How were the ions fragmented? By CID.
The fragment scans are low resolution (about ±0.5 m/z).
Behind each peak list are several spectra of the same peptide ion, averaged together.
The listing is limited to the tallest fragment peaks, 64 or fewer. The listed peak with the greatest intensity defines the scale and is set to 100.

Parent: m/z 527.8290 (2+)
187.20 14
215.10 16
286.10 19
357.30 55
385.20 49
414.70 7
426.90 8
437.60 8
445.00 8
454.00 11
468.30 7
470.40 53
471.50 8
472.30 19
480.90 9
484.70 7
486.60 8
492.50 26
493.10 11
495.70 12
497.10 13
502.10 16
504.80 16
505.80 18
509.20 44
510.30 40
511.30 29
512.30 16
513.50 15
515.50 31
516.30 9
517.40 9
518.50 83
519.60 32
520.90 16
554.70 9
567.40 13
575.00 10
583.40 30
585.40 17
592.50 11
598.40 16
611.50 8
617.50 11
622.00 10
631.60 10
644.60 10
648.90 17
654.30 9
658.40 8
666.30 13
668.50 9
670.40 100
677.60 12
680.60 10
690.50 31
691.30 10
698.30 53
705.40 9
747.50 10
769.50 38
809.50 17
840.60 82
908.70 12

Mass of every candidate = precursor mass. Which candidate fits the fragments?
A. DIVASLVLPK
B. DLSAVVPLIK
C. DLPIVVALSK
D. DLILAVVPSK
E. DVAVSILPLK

DVAVSILPLK, option E.

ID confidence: 99%
Annotation: 187.20 a2, 215.10 b2, 286.10 b3, 357.30 y3, 385.20 b4, 470.40 y4, 471.50 y4 M+1, 472.30 b5, 518.50 precursor-H2O²⁺, 567.40 b6-H2O, 583.40 y5, 585.40 b6, 670.40 y6, 698.30 b7, 769.50 y7, 840.60 y8